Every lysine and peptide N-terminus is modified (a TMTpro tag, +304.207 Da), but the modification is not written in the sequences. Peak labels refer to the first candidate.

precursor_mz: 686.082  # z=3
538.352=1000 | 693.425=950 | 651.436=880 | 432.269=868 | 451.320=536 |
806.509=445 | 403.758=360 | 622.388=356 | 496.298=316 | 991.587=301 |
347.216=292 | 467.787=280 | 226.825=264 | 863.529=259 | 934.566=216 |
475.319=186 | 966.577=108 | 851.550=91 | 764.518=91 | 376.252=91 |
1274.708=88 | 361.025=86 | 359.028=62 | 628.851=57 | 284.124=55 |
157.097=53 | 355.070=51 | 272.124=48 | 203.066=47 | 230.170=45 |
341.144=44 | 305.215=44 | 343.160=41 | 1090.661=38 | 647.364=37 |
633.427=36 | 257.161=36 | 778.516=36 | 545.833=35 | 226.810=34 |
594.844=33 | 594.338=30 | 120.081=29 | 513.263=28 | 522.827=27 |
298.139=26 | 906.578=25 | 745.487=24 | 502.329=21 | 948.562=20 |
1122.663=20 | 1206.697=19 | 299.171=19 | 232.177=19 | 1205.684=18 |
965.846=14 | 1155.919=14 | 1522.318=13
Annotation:
mz,ion
451.320,y1
538.352,y2
651.436,y3
764.518,y4
851.550,y5
966.577,y6
1122.663,y8
376.252,b1
475.319,b2
622.388,b3
693.425,b4
806.509,b5
863.529,b6
934.566,b7
991.587,b8
1090.661,b9
1205.684,b10
633.427,y3-H2O
948.562,y6-H2O
1274.708,b11-H2O
778.516,a5
906.578,a7
157.097,int GV
203.066,int DS
272.124,int GVD
299.171,int LGAG
343.160,int AGVD
120.081,imm F
305.215,intact tag
1206.697,b10 M+1
Peptide candidates:
- AVFALGAGVDSILSK - almost certain
Theoretical neutral mass: 2055.2225 Da
Share of listed intensity explained: 66%
Bonds covered: 14 of 14
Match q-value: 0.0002
Order taken from the database: none

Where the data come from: Proteolysis: trypsin. The measurements were made on Orbitrap Fusion Lumos.